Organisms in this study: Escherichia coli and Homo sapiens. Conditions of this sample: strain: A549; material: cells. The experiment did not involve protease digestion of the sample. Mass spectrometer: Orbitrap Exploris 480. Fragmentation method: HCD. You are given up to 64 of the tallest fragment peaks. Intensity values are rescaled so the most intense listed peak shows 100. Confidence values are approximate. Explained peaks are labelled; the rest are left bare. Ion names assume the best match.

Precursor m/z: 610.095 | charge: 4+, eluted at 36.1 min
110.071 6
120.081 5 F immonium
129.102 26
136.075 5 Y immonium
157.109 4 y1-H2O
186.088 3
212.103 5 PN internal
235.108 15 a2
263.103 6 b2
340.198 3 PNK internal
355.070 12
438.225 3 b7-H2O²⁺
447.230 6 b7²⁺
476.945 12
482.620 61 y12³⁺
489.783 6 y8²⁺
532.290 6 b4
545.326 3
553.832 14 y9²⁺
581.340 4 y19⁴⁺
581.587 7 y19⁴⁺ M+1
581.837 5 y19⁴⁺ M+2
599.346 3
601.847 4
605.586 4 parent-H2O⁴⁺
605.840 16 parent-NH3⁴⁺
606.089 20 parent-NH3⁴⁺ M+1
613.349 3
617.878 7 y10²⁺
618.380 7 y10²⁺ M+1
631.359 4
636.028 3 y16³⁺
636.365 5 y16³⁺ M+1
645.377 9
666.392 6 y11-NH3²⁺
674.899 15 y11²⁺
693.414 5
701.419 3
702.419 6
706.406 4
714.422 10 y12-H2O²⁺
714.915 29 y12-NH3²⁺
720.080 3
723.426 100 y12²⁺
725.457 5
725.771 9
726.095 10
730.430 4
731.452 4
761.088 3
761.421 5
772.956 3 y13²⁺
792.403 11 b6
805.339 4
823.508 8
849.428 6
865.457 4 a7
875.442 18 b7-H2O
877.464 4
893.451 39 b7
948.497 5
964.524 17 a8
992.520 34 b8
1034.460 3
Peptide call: DFLRPYTVPNKKGTRLGRYR
Confidence: very likely
Modified residues: none | Theoretical neutral mass: 2436.3502 Da | Bond coverage: 10 of 19 | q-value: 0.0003 | Source protein: Proteasome subunit beta type-7 (PSMB7, Q99436) | Residues the ladder does not order: L3-R4, P5-Y6, G13-R20